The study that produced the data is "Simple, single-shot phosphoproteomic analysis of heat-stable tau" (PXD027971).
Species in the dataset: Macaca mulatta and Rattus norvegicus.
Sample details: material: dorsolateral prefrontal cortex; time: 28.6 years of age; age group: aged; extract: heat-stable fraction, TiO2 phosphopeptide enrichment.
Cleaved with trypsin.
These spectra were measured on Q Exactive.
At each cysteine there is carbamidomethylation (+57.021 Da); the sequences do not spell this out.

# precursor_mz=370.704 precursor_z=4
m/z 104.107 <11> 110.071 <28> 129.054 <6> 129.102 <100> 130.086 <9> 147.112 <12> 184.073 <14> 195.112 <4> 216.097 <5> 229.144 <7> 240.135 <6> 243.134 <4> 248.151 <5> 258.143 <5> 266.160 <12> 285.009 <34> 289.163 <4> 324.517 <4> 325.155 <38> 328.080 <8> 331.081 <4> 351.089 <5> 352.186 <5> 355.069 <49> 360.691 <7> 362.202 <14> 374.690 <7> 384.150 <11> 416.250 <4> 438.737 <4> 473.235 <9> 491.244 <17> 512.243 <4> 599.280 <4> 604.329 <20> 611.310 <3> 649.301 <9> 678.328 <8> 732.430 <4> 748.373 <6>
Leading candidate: HKPGGGDVKIESQK (0.99)
Mods: none; Calculated monoisotopic mass: 1478.7841 Da; Matched intensity: 61%; Bond coverage: 7 of 13; Neutral mass: 1478.787 Da; Order not fixed by the main ion series: H1-K2, P3-D7, S12-Q13
Peaks accounted for: 110.071 (immonium H); 129.102 (y1-H2O); 130.086 (y1-NH3); 147.112 (y1); 248.151 (b2-H2O); 258.143 (y2-NH3); 266.160 (b2); 325.155 (b7++); 362.202 (y3); 374.690 (b8++); 384.150 (internal PGGGD); 416.250 (y7++); 438.737 (b9++); 473.235 (y4-H2O); 491.244 (y4); 604.329 (y5); 649.301 (b7); 732.430 (y6); 748.373 (b8)